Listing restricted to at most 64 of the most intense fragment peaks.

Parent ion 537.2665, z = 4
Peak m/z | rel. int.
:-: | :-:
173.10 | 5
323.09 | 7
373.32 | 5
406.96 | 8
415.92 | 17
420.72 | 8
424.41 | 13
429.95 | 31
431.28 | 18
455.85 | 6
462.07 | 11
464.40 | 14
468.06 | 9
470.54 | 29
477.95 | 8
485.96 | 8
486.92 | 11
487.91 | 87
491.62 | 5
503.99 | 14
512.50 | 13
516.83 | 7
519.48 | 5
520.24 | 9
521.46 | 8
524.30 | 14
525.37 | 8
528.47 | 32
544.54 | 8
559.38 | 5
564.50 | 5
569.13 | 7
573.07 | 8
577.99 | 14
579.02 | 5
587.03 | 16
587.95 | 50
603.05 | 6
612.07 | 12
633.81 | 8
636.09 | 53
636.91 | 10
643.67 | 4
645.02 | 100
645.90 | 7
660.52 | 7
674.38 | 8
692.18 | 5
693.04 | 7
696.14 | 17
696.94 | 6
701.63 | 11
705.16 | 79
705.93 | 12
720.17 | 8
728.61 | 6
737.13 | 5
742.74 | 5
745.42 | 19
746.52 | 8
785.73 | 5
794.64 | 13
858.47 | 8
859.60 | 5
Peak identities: 431.28 y7(2+); 487.91 y8(2+); 544.54 y9(2+); 587.95 y10(2+); 645.02 y11(2+); 701.63 y12(2+); 468.06 y12(3+); 737.13 y13(2+); 794.64 y14(2+); 173.10 b3(2+); 559.38 b5; 674.38 b6; 745.42 b7; 373.32 b7(2+); 858.47 b8; 429.95 b8(2+); 486.92 b9(2+); 587.03 b11(2+); 577.99 b11-H2O(2+); 746.52 b7 13C; 859.60 b8 13C
ID: TKDTLDALNSILTDM[Oxidation]HEGR (99%)
Modified residues: oxidation on M15; Precursor error: -0.1 ppm; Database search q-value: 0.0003

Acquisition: Recorded for this sample: run type: fraction series; organism: Methanosaeta and Candidatus Velamenicoccus archaeovorus (enrichment culture); material: cells; medium: methanogenic medium with limonene as carbon source; fraction: gel slice 10. Proteins were subjected to digestion with trypsin. Run on LTQ Orbitrap Velos, fragmented with CID. Expect fragment mass errors of up to 0.5 m/z.